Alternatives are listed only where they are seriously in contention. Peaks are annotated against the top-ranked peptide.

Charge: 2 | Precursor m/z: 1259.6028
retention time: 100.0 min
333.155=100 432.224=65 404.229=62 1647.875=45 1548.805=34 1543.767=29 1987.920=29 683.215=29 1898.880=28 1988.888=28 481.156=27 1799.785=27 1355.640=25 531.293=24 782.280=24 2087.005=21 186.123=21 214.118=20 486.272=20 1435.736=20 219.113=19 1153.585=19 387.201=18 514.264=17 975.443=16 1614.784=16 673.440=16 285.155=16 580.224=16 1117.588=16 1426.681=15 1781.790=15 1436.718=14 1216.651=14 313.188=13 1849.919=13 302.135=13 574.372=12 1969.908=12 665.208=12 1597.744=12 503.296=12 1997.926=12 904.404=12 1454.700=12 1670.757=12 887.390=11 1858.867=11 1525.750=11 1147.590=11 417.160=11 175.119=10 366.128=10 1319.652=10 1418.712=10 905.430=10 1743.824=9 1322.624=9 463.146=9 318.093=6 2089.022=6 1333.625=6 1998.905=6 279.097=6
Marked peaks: y12 = 1333.625 | y14 +PL = 1543.767 | y15 +A = 1614.784 | y16 +E = 1743.824 | y17 +D = 1858.867 | y18 +E = 1987.920 | y19 +V = 2087.005 | b2 +FA = 219.113 | b3 +N = 333.155 | b4 +V = 432.224 | b5 +V = 531.293 | b8 +EDE = 904.404 | b9 +A = 975.443 | b12 +PLH = 1322.624 | b13 +L = 1435.736 | b14 +L = 1548.805 | b15 +V = 1647.875 | b17 +SD = 1849.919 | y14-H2O = 1525.750 | y18-H2O = 1969.908 | b5-NH3 = 514.264 | b13-NH3 = 1418.712 | a4 = 404.229 | a5 = 503.296 | internal NV-CO = 186.123 | internal NV = 214.118 | internal DY = 279.097 | internal ANV = 285.155 | internal VSD = 302.135 | internal NVV = 313.188 | internal DSD = 318.093 | internal SDY = 366.128 | internal DSDV = 417.160 | internal SDYD = 481.156 | internal PLHLL = 574.372 | internal PLHLLV = 673.440
Candidate peptides:
* FANVVEDEAPLHLLVSDYDSDVA: 0.99
PTMs: none; Elemental formula: C112H168N26O40; Monoisotopic mass: 2517.1911 Da; Precursor error: -0.0 ppm; Cleavages seen: 14 of 22; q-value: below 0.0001; Species: Paracoccus denitrificans

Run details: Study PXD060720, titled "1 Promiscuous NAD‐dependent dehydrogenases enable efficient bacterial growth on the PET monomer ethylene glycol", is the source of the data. The sample under study is from Paracoccus denitrificans SD1. Proteolysis was carried out with trypsin. Setup: Orbitrap Exploris 480, HCD.